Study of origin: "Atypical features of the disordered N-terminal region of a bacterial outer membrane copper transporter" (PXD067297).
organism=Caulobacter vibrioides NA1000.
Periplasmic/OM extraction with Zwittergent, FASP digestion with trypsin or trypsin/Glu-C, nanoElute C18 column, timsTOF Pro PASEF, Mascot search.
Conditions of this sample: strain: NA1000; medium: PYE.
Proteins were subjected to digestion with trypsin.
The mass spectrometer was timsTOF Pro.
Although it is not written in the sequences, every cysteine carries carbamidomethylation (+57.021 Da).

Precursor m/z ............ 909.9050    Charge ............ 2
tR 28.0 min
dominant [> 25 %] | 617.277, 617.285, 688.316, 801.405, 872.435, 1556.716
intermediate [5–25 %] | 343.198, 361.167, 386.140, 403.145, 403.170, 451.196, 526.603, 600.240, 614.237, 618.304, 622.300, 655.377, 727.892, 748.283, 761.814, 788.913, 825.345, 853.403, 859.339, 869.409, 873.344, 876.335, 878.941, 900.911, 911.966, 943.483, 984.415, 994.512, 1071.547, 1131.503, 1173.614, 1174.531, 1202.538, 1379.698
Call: FDPDGDTQAALAPACNR [90%]
Modified residues: only the fixed ones
Elemental formula: C75H115N23O28S
Calculated mass: 1817.8003 Da
Mass error: -2.6 ppm
Intensity explained: 56%
Bonds covered: 7 of 16
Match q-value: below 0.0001
Protein match: TIR-like nucleotide binding protein (CCNA_02785, A0A0H3CAQ2)
Location: 275-291
Species: Caulobacter vibrioides
Residues whose order the peaks leave open: F1-D2, P3-T7, P13-R17
Fragment annotation:
y15	1556.716
y5	617.285
y6	688.316
y8	872.435
y7	801.405
b12	1202.538
b11	1131.503
y9	943.483
b8	876.335
y10	1071.547
b7	748.283
precursor-H2O 2+	900.911